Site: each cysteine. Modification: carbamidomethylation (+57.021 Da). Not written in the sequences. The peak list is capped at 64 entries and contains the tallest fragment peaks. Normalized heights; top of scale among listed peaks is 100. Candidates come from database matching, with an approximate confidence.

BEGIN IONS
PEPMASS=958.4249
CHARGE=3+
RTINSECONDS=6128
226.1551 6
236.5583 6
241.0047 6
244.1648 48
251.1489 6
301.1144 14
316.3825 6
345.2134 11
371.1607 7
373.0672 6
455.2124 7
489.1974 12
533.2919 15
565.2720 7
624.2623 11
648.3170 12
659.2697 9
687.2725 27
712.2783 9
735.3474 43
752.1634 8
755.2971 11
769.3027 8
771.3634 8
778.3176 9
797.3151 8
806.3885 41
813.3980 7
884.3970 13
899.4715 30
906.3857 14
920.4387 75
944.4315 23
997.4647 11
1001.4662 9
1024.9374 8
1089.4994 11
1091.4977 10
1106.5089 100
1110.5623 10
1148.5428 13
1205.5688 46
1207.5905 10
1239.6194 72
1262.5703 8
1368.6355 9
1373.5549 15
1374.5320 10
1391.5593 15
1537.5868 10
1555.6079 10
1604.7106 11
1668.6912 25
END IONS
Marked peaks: y2 at 244.1648; y3 at 345.2134; y5 at 533.2919; y6 at 648.3170; y7 at 735.3474; y8 at 806.3885; y9 at 920.4387; y10 at 1106.5089; y11 at 1205.5688; y15++ at 813.3980; y21++ at 1148.5428; b3 at 301.1144; b11++ at 624.2623; b13 at 1391.5593; y2-H2O at 226.1551; y10-NH3 at 1089.4994; b13-H2O at 1373.5549; b13-NH3 at 1374.5320; b13-H2O++ at 687.2725; b14-NH3 at 1537.5868; b14-NH3++ at 769.3027; b18-H2O++ at 1024.9374; int HI at 251.1489
Top hit: NGEEFM[Oxidation]SAHIDGSYIVWNASDSTTPK selected as M+1 [very weak]; or N[Deamidated]GEEFM[Oxidation]SAHIDGSYIVWNASDSTTPK [very weak]
The 1 Da shift has two readings: isotope or deamidation.
Precursor neutral mass: 2872.253 Da (M+1 peak)

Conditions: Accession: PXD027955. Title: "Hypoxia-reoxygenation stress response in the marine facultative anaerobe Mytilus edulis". The sample material stems from Mytilus edulis. The sample: material: digestive gland mitochondria; extract: phosphoprotein enrichment; treatment: normoxic control. Proteins were subjected to digestion with trypsin. Mass spectrometer: Q Exactive.